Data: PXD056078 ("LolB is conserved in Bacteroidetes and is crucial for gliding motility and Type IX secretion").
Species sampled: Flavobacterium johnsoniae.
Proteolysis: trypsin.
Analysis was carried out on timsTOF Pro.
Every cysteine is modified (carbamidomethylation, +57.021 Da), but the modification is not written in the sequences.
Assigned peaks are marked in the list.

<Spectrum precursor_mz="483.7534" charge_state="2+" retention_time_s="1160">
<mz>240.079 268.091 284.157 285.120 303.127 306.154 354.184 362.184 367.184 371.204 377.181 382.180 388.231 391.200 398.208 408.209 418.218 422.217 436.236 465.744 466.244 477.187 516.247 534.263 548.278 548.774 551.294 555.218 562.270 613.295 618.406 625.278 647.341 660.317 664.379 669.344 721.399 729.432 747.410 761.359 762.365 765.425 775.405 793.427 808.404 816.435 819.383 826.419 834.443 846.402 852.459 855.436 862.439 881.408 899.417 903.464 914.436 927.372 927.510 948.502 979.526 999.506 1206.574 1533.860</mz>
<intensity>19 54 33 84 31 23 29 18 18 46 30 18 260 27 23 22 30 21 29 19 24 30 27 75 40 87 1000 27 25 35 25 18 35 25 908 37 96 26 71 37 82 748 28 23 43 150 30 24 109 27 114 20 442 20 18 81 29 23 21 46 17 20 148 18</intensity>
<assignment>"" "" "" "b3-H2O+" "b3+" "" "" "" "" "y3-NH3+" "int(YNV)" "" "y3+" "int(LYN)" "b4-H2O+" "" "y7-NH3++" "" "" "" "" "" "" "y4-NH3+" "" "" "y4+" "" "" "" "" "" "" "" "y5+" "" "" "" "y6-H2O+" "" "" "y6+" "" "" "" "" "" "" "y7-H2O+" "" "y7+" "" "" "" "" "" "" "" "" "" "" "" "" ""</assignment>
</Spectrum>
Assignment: NSTLYNVR (confidence 99%)
Modified residues: none; Elemental formula: C41H67N13O14; Precursor mass error: -0.8 ppm; Explained intensity: 62%; Bonds covered: 5 of 7; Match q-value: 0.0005